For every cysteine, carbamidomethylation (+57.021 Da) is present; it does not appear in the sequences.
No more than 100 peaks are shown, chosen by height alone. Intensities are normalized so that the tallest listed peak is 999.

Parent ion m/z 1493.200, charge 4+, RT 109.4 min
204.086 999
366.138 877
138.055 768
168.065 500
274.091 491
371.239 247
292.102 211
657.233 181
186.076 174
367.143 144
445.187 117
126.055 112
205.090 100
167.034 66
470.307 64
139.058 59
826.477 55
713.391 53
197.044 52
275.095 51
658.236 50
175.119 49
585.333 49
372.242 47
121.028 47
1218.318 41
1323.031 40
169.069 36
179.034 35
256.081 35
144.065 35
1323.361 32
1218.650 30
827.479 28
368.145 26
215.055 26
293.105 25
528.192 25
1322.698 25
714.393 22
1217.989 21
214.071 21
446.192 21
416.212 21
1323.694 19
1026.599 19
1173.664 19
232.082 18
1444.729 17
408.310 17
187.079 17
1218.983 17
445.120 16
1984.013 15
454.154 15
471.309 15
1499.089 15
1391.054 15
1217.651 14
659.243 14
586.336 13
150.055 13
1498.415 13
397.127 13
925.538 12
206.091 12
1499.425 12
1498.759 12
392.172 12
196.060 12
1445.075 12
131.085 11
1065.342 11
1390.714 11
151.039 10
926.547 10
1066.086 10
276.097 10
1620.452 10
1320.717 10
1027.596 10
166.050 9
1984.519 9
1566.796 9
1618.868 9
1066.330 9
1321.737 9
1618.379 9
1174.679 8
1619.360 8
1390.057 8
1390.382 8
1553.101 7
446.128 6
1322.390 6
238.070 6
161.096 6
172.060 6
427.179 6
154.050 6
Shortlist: no confident match
Observed mass: 5968.771 Da

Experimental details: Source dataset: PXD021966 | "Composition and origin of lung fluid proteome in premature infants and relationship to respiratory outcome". The sample derives from Homo sapiens. The sample: material: blood plasma; clinical group: intubated premature infant with lung injury. Peptides were generated by digestion with trypsin. Instrument and fragmentation method: Q Exactive, HCD.